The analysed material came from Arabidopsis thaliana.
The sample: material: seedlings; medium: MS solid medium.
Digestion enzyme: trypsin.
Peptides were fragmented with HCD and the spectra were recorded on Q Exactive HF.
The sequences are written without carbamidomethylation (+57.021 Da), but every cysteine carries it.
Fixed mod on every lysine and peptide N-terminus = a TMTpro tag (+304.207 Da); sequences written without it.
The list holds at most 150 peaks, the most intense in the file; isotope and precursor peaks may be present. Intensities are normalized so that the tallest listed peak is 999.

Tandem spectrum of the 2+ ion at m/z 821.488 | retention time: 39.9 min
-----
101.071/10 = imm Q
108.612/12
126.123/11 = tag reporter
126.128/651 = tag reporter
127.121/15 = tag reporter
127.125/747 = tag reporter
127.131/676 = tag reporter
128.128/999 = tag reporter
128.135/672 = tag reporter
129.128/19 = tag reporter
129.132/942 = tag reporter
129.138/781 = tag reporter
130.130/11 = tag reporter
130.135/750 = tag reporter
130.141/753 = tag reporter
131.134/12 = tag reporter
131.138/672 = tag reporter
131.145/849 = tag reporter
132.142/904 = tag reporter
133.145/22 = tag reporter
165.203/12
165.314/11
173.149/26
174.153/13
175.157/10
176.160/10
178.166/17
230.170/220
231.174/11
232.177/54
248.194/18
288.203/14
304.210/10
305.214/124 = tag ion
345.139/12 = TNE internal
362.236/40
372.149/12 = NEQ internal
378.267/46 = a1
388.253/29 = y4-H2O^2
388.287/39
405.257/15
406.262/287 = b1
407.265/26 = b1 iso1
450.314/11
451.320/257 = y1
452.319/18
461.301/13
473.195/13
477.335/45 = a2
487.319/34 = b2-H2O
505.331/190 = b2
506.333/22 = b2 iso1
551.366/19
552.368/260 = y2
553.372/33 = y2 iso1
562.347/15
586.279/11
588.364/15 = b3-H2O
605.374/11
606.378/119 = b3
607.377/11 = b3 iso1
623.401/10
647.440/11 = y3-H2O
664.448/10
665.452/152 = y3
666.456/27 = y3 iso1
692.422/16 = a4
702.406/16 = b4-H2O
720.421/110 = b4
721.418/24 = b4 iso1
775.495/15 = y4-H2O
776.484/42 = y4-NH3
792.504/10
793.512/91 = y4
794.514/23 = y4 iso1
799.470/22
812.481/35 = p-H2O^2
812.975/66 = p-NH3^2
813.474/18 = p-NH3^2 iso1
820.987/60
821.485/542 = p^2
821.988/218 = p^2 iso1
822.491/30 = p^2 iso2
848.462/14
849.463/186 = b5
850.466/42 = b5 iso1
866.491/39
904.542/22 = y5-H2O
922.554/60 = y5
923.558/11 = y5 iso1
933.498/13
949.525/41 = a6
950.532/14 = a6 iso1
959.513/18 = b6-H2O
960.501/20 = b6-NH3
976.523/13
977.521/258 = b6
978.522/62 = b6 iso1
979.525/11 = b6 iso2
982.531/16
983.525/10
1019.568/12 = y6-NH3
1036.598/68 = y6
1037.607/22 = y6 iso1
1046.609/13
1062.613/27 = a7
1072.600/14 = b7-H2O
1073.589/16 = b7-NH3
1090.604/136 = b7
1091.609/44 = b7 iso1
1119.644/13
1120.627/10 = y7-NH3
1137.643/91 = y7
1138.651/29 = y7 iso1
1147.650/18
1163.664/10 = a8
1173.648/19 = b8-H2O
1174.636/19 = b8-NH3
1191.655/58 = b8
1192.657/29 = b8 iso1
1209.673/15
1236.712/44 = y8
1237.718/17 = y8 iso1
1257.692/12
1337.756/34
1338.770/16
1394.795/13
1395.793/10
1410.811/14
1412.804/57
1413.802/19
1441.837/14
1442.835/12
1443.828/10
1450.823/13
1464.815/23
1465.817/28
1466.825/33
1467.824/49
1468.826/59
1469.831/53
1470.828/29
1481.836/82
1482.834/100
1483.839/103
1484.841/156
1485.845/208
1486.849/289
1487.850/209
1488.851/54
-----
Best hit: TVTNEQLTK 0.99
Modified residues: only the fixed ones; Backbone bonds with an ion: 8 of 8; Precursor neutral mass: 1640.961 Da; Stretches of unproven order: none